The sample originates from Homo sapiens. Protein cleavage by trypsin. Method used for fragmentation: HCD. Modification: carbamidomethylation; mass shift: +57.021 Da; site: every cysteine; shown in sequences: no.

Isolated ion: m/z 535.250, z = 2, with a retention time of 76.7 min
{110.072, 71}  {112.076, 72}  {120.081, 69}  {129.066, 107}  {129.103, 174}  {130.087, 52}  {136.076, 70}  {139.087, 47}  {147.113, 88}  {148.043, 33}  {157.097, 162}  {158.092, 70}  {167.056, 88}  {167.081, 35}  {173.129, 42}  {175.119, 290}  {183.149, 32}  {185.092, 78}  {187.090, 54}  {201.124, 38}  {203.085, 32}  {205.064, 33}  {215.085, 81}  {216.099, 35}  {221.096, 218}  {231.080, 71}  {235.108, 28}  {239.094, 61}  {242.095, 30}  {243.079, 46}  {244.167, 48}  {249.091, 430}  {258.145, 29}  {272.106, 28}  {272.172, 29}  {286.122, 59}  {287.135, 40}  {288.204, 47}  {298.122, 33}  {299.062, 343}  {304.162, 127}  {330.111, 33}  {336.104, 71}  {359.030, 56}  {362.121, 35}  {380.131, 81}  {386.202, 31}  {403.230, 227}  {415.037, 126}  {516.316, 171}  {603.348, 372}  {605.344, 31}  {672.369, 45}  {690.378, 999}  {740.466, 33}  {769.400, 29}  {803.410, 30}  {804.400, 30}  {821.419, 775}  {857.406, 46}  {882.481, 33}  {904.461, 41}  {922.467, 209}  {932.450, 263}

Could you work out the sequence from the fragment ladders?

At charge 2+, a precursor m/z of 535.250 gives a neutral mass of 1068.485 Da.

y series read C-terminus first; origin at water plus a proton (19.018):
y1 175.119: +156.101 = R
y2 304.162: +129.043 = E
y3 403.230: +99.068 = V
y4 516.316: +113.086 = L/I
y5 603.348: +87.032 = S
y6 690.378: +87.030 = S
y7 821.419: +131.041 = M
y8 922.467: +101.048 = T
Step from the final y ion to the whole peptide (MH+): 147.03 = M(+15.99)

b series | from N-terminus | start H+ (1.007):
b2 249.091: +248.084 = tentatively M(+15.99) + T, order unknown
b3 380.131: +131.040 = M

The matching peptide is M[+15.9949]TMSSLVER; 1068.494 Da is its calculated mass. These steps cannot tell L from I.

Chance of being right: 90%
Ion assignments:
y6 690.378
y7 821.419
b2 249.091
y5 603.348
y1 175.119
y3 403.230
a2 221.096
y8 922.467
y4 516.316
y2 304.162
b3 380.131
b2-CH4SO 185.092
b2-H2O 231.080
y1-NH3 158.092
y6-H2O 672.369
internal SL-CO 173.129
y8-H2O 904.461
y2-NH3 287.135
internal SL 201.124
b3-H2O 362.121
y3-NH3 386.202
y7-H2O 803.410
y7-NH3 804.400